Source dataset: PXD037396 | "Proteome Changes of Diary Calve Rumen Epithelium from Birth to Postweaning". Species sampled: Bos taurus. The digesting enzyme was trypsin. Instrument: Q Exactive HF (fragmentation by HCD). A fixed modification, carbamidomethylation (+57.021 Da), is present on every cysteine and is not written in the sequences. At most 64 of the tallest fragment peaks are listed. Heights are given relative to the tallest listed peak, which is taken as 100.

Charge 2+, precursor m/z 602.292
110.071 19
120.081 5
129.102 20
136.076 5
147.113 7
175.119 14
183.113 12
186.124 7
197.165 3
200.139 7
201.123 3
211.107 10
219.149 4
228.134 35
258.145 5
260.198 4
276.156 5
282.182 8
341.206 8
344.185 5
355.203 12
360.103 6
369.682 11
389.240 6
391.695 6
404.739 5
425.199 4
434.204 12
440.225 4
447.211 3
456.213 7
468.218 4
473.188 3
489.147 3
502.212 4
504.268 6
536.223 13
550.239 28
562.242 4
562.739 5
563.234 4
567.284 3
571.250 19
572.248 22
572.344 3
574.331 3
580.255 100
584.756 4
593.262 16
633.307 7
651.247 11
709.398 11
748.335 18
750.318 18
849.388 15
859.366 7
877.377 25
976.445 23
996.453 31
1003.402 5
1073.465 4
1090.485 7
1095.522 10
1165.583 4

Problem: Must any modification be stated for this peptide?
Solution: Negative.

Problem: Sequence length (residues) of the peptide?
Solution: 10 amino acid residues.

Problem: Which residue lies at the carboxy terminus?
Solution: K (lysine).

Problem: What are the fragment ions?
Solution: 228.134 is b2 | 877.377 is y7 | 976.445 is y8 | 129.102 is y1-H2O | 748.335 is y6 | 211.107 is b2-NH3 | 1090.485 is y9 | 633.307 is y5 | 200.139 is a2 | 859.366 is y7-H2O | 147.113 is y1 | 389.240 is y3 | 504.268 is y4 | 360.103 is int(DED) | 276.156 is y2 | 258.145 is y2-H2O | 1073.465 is y9-NH3 | 473.188 is int(VEDE) | 489.147 is int(EDED)

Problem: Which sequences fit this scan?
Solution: LNVEDEDLEK, almost certain, 99%
Apparently also in the isolation window: KLGATTHVFVVDCSNR (3+, m/z 601.98): 175.119 is y1 | 536.223 is y4 | 572.344 is b6 | 651.247 is y5 | 709.398 is b7 | 750.318 is y6 | 849.388 is y7 | 996.453 is y8 | 1095.522 is y9